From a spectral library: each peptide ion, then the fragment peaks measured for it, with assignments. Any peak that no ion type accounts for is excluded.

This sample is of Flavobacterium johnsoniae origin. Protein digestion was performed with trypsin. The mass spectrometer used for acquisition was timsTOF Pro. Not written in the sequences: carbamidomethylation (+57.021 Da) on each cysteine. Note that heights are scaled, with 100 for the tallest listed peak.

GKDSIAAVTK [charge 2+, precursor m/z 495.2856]
230.149 = 2% = y2-H2O
248.159 = 5% = y2
283.136 = 6% = b3-H2O
301.149 = 13% = b3
301.694 = 3% = y6^2
343.199 = 2% = SIAA internal
347.225 = 8% = y3
370.166 = 3% = b4-H2O
387.189 = 5% = DSIA internal
418.271 = 5% = y4
486.288 = 3% = p-H2O^2
486.773 = 3% = p-NH3^2
489.300 = 19% = y5
501.271 = 9% = b5
572.295 = 2% = b6
602.388 = 7% = y6
615.344 = 3% = a7
625.328 = 4% = b7-H2O
643.342 = 8% = b7
689.417 = 32% = y7
786.436 = 10% = y8-H2O
804.448 = 86% = y8
825.443 = 2% = b9-H2O
826.441 = 5% = b9-NH3
932.547 = 17% = y9
989.561 = 100% = p
Match confidence: confident